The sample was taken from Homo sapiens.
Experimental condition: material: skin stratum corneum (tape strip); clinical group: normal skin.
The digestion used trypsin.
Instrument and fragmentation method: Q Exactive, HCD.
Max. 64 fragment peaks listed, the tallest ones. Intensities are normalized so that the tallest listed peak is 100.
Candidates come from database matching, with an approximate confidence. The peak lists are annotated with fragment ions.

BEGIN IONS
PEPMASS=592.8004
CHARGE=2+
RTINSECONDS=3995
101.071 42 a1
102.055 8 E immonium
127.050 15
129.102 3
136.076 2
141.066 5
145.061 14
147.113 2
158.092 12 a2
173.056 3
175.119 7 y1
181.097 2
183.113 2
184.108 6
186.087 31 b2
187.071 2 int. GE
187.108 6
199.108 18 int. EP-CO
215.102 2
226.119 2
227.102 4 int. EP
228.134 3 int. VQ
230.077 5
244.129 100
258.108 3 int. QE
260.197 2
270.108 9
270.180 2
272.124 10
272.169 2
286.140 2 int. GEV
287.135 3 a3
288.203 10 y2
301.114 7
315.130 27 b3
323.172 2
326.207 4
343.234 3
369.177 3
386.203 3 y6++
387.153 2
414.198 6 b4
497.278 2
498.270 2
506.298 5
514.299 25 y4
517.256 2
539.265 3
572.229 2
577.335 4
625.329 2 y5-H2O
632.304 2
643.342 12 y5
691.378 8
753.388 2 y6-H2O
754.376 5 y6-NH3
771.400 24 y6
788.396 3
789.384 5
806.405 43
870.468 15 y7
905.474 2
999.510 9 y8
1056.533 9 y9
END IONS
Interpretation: [Carbamidomethyl]-AGEVQEPELR (fairly confident)
Calculated monoisotopic mass: 1183.5833 Da
Intensity explained: 48%
Bond coverage: 8 of 9
Species: Homo sapiens
Measured neutral mass: 1183.586 Da
Order taken from the database: P7-E8